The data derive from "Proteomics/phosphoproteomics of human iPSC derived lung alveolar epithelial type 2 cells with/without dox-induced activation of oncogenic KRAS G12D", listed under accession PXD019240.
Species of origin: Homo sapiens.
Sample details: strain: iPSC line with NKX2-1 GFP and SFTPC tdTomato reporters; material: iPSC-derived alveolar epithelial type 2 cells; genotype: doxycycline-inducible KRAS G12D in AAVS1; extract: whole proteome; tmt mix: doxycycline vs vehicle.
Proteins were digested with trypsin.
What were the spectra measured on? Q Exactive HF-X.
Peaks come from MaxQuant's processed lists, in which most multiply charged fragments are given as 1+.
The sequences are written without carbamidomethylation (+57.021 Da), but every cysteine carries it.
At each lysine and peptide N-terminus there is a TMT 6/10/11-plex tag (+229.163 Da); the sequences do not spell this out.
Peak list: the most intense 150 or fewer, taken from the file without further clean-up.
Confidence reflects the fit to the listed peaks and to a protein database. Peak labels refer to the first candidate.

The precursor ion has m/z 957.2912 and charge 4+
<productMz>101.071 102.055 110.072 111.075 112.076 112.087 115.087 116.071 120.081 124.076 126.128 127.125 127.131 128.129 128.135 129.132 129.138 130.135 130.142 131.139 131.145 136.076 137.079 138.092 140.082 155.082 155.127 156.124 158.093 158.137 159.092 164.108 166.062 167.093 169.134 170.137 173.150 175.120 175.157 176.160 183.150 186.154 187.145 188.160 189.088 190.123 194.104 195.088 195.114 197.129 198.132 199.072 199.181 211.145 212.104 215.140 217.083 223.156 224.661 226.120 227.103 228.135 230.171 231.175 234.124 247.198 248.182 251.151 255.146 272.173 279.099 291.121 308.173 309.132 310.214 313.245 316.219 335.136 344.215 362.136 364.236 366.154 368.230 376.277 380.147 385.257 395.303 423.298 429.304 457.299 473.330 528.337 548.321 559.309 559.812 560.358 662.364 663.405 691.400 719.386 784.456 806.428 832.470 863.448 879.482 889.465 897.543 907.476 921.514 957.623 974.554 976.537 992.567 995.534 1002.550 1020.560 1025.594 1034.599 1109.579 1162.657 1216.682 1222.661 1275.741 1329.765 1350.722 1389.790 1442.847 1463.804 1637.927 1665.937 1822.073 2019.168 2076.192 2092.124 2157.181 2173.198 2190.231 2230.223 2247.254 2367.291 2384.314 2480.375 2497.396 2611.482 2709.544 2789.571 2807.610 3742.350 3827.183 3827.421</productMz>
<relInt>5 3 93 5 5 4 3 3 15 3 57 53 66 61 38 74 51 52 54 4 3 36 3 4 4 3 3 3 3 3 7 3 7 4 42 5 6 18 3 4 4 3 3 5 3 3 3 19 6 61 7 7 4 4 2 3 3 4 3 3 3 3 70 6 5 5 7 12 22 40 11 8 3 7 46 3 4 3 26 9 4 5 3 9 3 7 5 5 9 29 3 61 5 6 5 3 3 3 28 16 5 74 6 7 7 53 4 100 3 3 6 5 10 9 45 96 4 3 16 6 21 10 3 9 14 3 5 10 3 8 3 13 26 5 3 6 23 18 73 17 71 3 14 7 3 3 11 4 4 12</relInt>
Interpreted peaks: {"175.120": "y1+", "272.173": "y2+", "385.257": "y3+", "548.321": "y4+", "662.364": "y5+", "719.386": "y6+", "832.470": "y7+", "995.534": "y8+", "1109.579": "y9+", "1222.661": "y10+", "1350.722": "y11+", "1463.804": "y12+", "2019.168": "y15+", "2076.192": "y16+", "2190.231": "y17+", "2247.254": "y18+", "2384.314": "y19+", "2497.396": "y20+", "2709.544": "y22+", "344.215": "b1+", "457.299": "b2+", "528.337": "b3+", "691.400": "b4+", "806.428": "b5+", "907.476": "b6+", "1020.560": "b7+", "1216.682": "b9+", "1329.765": "b10+", "1442.847": "b11+", "158.093": "y1-NH3+", "255.146": "y2-NH3+", "368.230": "y3-NH3+", "2173.198": "y17-NH3+", "2230.223": "y18-NH3+", "2367.291": "y19-NH3+", "2480.375": "y20-NH3+", "2789.571": "y23-NH3+", "889.465": "b6-H2O+", "1002.550": "b7-H2O+", "316.219": "a1+", "429.304": "a2+", "663.405": "a4+", "879.482": "a6+", "992.567": "a7+", "155.082": "internal GP", "167.093": "internal HG-CO", "169.134": "internal PV-CO", "183.150": "internal LP-CO", "187.145": "internal TL-CO", "189.088": "internal DT-CO", "195.088": "internal HG", "197.129": "internal PV", "199.072": "internal DT-H2O", "211.145": "internal LP", "215.140": "internal TL", "217.083": "internal DT", "223.156": "internal IH-CO", "228.135": "internal LN", "251.151": "internal IH", "279.099": "internal YD", "308.173": "internal IHG", "309.132": "internal HGN", "310.214": "internal LPV", "335.136": "internal GNY", "362.136": "internal YDT-H2O", "364.236": "internal LIH", "366.154": "internal HGNG", "380.147": "internal YDT", "423.298": "internal LPVL", "560.358": "internal PVLIH", "101.071": "imm(Q)", "110.072": "imm(H)", "112.087": "imm(R-NH3)", "136.076": "imm(Y)", "230.171": "cleaved tag", "126.128": "tag reporter", "127.125": "tag reporter", "127.131": "tag reporter", "128.129": "tag reporter", "128.135": "tag reporter", "129.132": "tag reporter", "129.138": "tag reporter", "130.135": "tag reporter", "130.142": "tag reporter", "131.139": "tag reporter", "131.145": "tag reporter", "111.075": "imm(H) iso1", "137.079": "imm(Y) iso1", "170.137": "internal PV-CO iso1", "198.132": "internal PV iso1", "231.175": "cleaved tag iso1"}
What it could be: {"NLAYDTLPVLIHGNGPTKLQLNYLGNYIPR": "99%"}
Molecular formula: C171[13C]8H283N43[15N]2O47 | Theoretical neutral mass: 3825.1347 Da | Bonds covered: 27 of 29 | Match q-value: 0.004 | Protein match: Procollagen-lysine,2-oxoglutarate 5-dioxygenase 1 (PLOD1, Q02809) | Location: 230-259 | Taxon: Homo sapiens | Neutral mass: 3825.136 Da | Residues the ladder does not order: P16-K18